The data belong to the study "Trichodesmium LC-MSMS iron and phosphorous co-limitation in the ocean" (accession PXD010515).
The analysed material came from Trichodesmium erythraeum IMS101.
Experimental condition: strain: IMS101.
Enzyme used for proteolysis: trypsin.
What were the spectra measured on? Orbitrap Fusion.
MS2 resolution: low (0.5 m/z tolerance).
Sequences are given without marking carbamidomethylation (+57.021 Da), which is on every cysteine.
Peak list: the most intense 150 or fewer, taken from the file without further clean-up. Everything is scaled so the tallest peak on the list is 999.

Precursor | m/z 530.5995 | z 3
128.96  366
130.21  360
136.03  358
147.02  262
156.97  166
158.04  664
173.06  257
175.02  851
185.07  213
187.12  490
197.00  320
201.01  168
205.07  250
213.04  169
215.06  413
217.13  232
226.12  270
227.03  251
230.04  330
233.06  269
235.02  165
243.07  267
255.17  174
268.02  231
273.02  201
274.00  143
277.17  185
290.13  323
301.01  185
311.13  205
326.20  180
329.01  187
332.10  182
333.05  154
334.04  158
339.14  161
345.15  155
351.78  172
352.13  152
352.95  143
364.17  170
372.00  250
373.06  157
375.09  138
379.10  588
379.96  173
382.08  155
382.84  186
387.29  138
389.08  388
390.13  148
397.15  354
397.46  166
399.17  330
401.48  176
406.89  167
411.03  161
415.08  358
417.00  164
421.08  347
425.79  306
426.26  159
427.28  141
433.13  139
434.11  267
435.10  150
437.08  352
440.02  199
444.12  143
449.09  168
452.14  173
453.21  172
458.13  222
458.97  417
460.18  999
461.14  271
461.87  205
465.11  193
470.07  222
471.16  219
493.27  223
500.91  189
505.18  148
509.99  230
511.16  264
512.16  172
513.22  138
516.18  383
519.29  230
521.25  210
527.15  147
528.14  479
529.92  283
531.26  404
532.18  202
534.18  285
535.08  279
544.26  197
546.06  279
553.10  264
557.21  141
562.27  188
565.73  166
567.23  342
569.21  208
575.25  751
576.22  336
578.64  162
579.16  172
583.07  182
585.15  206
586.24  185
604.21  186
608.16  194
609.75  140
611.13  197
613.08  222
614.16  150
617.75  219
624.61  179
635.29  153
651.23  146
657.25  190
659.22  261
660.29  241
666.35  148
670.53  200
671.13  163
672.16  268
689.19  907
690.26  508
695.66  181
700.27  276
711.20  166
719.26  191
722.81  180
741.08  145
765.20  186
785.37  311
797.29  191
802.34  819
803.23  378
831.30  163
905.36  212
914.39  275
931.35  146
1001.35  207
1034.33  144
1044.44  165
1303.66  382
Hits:
1. EAITMLEINDAVDR: 0.99
PTMs: none
Theoretical neutral mass: 1588.7767 Da
Share of listed intensity explained: 25%
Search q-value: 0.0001
Protein: ATP-dependent zinc metalloprotease FtsH (ftsH, Q10W04)
Protein's organism: Trichodesmium erythraeum
Measured neutral mass: 1588.777 Da
Order not shown by the fragments: E1-A2, I3-T4
Explained peaks: 156.97 is y1-18 | 173.06 is a2 | 175.02 is y1 | 201.01 is b2 | 273.02 is y2-17 | 290.13 is y2 | 389.08 is y3 | 397.15 is b4-18 | 415.08 is b4 | 460.18 is y4 | 461.14 is y4 iso1 | 528.14 is b5-18 | 565.73 is b10^2+ | 575.25 is y5 | 576.22 is y5 iso1 | 659.22 is b6 | 672.16 is y6-17 | 689.19 is y6 | 690.26 is y6 iso1 | 802.34 is y7 | 803.23 is y7 iso1 | 931.35 is y8 | 1044.44 is y9